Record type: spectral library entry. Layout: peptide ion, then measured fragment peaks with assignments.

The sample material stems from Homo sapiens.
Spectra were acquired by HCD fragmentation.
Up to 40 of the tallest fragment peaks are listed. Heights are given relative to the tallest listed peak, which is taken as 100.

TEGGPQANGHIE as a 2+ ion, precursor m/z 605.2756
[110.071, 13] <immonium H>; [140.070, 15]; [155.081, 12] <internal-GP>; [168.065, 14]; [185.055, 11]; [185.092, 16]
[199.108, 10]; [203.102, 100] <a2>; [226.118, 24] <internal-PQ>; [227.102, 10]; [231.097, 67] <b2>; [256.091, 16]
[261.144, 11] <y2>; [270.108, 6] <b3-18>; [288.118, 17] <b3>; [309.130, 12] <internal-NGH>; [340.161, 10] <internal-GGPQ>; [345.139, 12] <b4>
[394.170, 6]; [398.202, 11] <y3>; [424.699, 20] <y8-17^2>; [433.212, 56] <y8^2>; [455.223, 21] <y4>; [461.722, 9] <y9^2>
[490.234, 10] <y10^2>; [569.267, 27] <y5>; [570.260, 12]; [623.266, 15]; [623.589, 6]; [640.303, 49] <y6>
[719.317, 21]; [751.335, 11] <y7-17>; [832.396, 15]; [865.419, 31] <y8>; [866.412, 22]; [885.852, 6]
[922.440, 24] <y9>; [961.460, 5]; [962.438, 14] <y10-17>; [979.459, 91] <y10>
Est. probability: 0.99